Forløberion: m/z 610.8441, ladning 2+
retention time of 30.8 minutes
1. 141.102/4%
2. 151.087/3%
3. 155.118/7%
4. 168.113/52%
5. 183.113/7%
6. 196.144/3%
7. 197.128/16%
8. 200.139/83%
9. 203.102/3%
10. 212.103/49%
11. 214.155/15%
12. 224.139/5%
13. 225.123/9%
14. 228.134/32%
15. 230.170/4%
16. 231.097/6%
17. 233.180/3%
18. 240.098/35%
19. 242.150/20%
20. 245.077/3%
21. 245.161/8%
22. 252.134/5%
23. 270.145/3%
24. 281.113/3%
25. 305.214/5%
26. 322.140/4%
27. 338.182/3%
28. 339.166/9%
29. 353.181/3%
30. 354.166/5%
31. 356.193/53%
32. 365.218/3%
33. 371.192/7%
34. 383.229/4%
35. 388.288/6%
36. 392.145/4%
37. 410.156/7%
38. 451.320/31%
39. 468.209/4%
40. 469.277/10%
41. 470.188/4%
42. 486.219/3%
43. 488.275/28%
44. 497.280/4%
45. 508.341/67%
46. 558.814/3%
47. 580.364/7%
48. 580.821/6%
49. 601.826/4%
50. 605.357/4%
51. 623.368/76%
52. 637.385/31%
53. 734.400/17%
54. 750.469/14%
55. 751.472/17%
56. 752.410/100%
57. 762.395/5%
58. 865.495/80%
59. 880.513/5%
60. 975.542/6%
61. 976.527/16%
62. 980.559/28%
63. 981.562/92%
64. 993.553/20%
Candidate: NIQLEDGK[+304.2071] [99%]
Precursor mass error: +0.3 ppm
Intensity explained: 59%
Bond coverage: 6 of 7
From protein: Cytosolic 10-formyltetrahydrofolate dehydrogenase (Aldh1l1, Q8R0Y6)
Protein's organism: Mus musculus
Stretches of unproven order: N1-I2
Matched peaks: 200.139 -> a(2), 214.155 -> internal-IQ-CO, 228.134 -> b(2), 242.150 -> internal-IQ, 245.077 -> internal-ED, 305.214 -> tag ion, 338.182 -> b(3)-H2O, 339.166 -> b(3)-NH3, 353.181 -> internal-QLE-H2O, 356.193 -> b(3), 371.192 -> internal-QLE, 451.320 -> y(1), 469.277 -> b(4), 486.219 -> internal-QLED, 488.275 -> y(6)-H2O²⁺, 497.280 -> y(6)²⁺, 508.341 -> y(2), 605.357 -> y(3)-H2O, 623.368 -> y(3), 734.400 -> y(4)-H2O, 752.410 -> y(4), 865.495 -> y(5), 975.542 -> y(6)-H2O, 976.527 -> y(6)-NH3, 993.553 -> y(6)

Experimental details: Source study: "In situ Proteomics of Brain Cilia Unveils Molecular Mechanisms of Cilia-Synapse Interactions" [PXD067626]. Biological source: Mus musculus. The proteins were cleaved with trypsin. Method used for fragmentation: HCD.